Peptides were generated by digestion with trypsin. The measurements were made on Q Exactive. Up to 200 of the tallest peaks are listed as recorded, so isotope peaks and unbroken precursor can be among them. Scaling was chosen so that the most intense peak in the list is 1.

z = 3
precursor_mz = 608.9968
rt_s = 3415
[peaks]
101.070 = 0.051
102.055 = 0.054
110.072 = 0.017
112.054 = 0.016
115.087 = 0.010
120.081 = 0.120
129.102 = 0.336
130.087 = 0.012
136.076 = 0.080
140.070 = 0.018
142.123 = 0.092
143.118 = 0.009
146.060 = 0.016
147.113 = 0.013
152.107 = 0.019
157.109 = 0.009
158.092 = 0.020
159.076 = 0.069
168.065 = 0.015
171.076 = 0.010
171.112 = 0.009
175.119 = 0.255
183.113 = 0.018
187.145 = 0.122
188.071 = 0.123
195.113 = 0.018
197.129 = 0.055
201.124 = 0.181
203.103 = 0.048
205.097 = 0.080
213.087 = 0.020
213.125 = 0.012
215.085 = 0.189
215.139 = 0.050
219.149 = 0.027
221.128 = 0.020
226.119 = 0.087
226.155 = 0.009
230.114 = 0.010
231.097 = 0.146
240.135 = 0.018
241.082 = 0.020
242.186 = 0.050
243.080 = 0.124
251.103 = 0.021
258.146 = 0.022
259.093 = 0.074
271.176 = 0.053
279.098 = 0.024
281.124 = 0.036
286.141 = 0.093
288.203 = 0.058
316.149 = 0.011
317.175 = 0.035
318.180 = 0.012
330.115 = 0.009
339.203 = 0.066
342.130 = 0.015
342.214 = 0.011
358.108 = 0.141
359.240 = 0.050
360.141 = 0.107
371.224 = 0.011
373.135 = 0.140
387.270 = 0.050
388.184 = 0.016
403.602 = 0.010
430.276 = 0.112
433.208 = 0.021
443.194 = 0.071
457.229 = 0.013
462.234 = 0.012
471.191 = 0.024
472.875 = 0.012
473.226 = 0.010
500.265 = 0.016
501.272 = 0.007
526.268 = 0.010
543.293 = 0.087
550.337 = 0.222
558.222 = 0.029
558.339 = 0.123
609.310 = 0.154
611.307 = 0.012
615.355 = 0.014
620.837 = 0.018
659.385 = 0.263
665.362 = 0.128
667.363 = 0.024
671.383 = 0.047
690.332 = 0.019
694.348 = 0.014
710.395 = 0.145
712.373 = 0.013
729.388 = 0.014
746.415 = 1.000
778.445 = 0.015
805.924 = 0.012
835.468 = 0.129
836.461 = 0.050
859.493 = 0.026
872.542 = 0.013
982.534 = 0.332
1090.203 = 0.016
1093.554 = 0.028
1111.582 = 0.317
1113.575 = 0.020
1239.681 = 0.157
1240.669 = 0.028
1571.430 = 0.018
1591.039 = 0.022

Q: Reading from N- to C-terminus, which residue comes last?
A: R (arginine).

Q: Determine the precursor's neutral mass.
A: (m/z − 1.00728) × 3 = 1823.969 Da.

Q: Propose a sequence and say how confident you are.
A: ITEELKEFGIDYVIR
Confidence: 99%

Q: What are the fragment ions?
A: 982.534 [y8], 1111.582 [y9], 175.119 [y1], 550.337 [y4], 1239.681 [y10], 835.468 [y7], 665.362 [y5], 187.145 [a2], 120.081 [immonium F], 360.141 [internal-TEE], 286.141 [internal-GID], 136.076 [immonium Y], 288.203 [y2], 197.129 [b2-H2O], 102.055 [immonium E], 271.176 [y2-NH3], 387.270 [y3], 215.139 [b2], 1093.554 [y9-H2O], 433.208 [internal-FGID], 158.092 [y1-NH3], 342.130 [internal-TEE-H2O], 778.445 [y6], 805.924 [y13++], 318.180 [internal-FGI], 462.234 [internal-KEFG], 473.226 [b4], 157.109 [y1-H2O]

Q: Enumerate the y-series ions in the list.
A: y1, y2, y3, y4, y5, y6, y7, y8, y9, y10 and y13.

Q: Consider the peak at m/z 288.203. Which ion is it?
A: The signal at m/z 288.203 is annotated y2: the last 2 residues (IR), charge 1+.

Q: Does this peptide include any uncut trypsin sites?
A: The peptide has 1, after K6.

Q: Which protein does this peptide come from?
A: Phosphoribosylaminoimidazole carboxylase (purE, S5ZWZ9, Treponema pedis), residues 21 to 35.